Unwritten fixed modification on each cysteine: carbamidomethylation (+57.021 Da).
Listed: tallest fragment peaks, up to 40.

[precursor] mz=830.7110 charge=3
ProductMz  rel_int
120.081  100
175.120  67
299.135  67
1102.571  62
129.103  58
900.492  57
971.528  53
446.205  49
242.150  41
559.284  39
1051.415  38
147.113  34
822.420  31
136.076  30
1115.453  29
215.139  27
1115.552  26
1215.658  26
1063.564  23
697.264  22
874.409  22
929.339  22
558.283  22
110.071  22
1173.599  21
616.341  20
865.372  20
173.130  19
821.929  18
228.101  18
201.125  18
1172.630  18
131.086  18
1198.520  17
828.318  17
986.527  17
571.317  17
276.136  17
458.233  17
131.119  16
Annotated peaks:
120.081  immonium F
175.120  y1+
242.150  b2+
558.283  b10++
697.264  y5+
828.318  y6+
929.339  y7+
986.527  b9+
1051.415  y9-CH4SO+
1115.552  b10+
Candidate peptides:
  IQSVKTEAEELFGETMEM[Oxidation]MDR: low, 55%
  IQSVKTEAEELFGETMEMM[Oxidation]DR: very low, 35%
Positional isomers that this scan does not fully resolve.
Protein's organism: Homo sapiens
Precursor neutral mass: 2489.111 Da

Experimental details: The biological source of the sample is Homo sapiens. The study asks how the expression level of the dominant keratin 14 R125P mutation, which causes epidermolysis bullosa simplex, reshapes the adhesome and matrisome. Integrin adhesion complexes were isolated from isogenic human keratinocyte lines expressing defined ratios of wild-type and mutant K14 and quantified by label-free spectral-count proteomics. The protein sample was treated with trypsin for digestion. Tandem mass spectra were obtained on Q Exactive HF.